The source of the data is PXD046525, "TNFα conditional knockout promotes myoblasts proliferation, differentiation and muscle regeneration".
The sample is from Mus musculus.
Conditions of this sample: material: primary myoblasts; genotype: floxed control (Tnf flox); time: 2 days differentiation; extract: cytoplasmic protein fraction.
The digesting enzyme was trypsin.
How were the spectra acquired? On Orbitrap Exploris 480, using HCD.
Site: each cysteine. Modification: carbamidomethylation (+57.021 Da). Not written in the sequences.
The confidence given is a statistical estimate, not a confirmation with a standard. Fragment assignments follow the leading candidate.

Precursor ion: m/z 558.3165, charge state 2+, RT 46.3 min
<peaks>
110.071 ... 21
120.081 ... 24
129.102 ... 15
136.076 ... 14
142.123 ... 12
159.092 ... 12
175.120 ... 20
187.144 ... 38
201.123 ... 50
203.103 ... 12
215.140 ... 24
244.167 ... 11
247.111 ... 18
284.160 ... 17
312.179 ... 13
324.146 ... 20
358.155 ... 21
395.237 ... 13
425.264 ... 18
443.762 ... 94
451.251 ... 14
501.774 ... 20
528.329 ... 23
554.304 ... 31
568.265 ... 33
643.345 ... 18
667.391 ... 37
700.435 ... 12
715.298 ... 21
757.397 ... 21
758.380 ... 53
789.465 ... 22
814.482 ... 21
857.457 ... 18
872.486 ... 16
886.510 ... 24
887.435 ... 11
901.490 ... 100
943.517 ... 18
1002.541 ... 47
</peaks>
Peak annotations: 175.120 y1 +R; 312.179 y2 +H; 425.264 y3 +L; 554.304 y4 +E; 667.391 y5 +L; 901.490 y7 +SF; 451.251 y7²⁺; 1002.541 y8 +T; 501.774 y8²⁺; 215.140 b2 +IT; 284.160 b3-H2O; 187.144 a2; 110.071 imm H; 120.081 imm F
Putative peptide: ITSFLELHR, high, 99%
Modified residues: none
Elemental formula: C51H82N14O14
Monoisotopic mass: 1114.6135 Da
Matched intensity: 41%
Backbone bonds with an ion: 7 of 8
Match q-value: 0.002
Protein: Cytochrome b-245 chaperone 1 (Cybc1, Q3TYS2)
Protein positions: 157-165
Protein's organism: Mus musculus
Precursor neutral mass: 1114.618 Da
Stretches of unproven order: S3-F4